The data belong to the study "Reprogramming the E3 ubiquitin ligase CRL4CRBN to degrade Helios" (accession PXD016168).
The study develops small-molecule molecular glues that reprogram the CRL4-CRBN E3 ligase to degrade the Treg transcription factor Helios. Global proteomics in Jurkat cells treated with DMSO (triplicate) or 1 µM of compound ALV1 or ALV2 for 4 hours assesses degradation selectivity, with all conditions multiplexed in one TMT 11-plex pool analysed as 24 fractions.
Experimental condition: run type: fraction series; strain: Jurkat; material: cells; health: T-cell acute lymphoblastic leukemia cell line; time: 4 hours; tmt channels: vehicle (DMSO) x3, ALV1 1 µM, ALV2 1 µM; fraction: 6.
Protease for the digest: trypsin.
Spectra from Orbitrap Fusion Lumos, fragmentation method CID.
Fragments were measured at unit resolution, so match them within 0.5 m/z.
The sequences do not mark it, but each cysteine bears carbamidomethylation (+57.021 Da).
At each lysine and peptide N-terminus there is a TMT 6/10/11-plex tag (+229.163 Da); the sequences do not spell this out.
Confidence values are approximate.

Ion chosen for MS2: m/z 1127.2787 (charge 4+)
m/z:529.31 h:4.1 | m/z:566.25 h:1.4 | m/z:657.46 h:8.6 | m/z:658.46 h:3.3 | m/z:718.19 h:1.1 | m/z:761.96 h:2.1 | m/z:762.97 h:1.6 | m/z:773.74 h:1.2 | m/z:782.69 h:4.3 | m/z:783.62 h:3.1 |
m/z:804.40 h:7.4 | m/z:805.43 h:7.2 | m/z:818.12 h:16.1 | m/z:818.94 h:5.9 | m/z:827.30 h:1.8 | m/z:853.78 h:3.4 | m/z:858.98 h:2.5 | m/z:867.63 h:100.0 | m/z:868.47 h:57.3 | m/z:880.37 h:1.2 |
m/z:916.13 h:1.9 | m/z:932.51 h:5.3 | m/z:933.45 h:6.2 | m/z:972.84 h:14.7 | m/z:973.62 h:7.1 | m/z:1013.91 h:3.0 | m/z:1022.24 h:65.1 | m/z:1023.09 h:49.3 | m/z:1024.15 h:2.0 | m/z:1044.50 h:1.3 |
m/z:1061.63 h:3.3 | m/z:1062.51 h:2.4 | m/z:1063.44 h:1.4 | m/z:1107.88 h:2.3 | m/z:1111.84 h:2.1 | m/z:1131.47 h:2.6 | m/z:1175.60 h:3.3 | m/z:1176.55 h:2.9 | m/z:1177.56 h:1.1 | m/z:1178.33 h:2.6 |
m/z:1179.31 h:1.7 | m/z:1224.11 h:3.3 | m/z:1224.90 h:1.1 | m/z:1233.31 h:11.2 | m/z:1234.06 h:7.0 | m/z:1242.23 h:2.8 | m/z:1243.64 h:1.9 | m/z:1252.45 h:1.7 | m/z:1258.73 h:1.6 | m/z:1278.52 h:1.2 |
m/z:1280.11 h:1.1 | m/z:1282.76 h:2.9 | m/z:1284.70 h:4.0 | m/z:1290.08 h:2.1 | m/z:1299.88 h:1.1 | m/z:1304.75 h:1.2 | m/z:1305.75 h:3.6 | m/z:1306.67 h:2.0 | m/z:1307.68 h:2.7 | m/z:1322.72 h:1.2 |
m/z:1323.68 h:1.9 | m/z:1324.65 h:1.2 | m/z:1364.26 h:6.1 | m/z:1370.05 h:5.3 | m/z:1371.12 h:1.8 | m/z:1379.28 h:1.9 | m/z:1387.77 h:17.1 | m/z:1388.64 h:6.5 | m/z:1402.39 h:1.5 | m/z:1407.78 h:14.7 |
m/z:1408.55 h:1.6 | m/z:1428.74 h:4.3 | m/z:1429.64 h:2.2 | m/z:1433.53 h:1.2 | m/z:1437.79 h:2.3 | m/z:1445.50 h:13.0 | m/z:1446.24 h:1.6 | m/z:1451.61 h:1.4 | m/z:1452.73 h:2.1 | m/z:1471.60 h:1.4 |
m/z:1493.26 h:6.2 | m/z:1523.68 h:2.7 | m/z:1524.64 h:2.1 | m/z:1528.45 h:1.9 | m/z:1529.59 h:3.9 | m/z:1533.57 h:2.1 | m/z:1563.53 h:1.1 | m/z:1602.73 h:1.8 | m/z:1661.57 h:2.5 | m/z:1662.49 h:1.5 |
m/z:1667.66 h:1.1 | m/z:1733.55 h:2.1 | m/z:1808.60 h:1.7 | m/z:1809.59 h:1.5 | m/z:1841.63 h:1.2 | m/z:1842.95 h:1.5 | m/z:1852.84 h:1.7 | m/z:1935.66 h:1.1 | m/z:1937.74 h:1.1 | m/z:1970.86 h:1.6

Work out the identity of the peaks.
867.63 [b14^2+], 1022.24 [b17^2+], 818.12 [b13^2+], 1407.78 [a11], 972.84 [b16^2+], 657.46 [y5], 804.40 [y6], 932.51 [y7], 529.31 [y4], 1175.60 [y9], 658.46 [y5 13C], 1176.55 [y9 13C], 1242.23 [b21^2+], 1131.47 [b8], 1733.55 [b14], 761.96 [y12^2+]

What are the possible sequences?
  AADDREEDGCSQAVPLVPLTEENEEAM[Oxidation]ENEQFQQLLR, probability 99%

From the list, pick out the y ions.
y4, y5, y6, y7, y9 and y12.

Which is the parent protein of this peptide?
Protein timeless homolog (TIMELESS, Q9UNS1), residues 1029 to 1065.

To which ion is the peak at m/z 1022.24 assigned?
m/z 1022.24: b17^2+, the first 17 residues (AADDREEDGCSQAVPLV), charge 2+.

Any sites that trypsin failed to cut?
1 left uncut: after R5.